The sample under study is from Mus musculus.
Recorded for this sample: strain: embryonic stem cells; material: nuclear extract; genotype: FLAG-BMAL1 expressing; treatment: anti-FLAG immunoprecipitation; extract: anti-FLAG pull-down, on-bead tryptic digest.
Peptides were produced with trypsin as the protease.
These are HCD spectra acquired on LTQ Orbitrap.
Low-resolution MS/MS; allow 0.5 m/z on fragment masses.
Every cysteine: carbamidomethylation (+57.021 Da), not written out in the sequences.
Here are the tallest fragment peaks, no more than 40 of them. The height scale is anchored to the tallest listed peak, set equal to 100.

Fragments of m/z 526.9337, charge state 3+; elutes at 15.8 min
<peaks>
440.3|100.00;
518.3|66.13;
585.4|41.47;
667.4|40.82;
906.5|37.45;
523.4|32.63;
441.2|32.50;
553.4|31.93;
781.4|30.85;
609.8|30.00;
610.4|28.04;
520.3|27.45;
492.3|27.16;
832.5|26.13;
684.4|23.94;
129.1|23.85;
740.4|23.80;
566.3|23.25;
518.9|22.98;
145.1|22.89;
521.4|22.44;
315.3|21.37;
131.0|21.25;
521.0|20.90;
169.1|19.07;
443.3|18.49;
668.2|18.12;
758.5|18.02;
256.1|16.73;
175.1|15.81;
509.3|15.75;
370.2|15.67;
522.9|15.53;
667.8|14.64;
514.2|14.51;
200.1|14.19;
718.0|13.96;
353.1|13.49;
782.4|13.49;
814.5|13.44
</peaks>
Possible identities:
- SGTDSSPEHKIPAPR (99%)
Elemental formula: C66H107N21O24 | Theoretical neutral mass: 1577.7798 Da | Share of listed intensity explained: 34% | Bond coverage: 8 of 14 | Protein: Serine/arginine repetitive matrix protein 2 (Srrm2, Q8BTI8) | Organism: Mus musculus | Observed mass: 1577.779 Da | Cleavage: one end was not made by the enzyme
Peak labels:
175.1: y1+
440.3: y4+
553.4: y5+
522.9: y9++
566.3: y10++
609.8: y11++
667.4: y12++
718.0: y13++
145.1: b2+
521.0: prec-H2O+++
441.2: y4+ isotope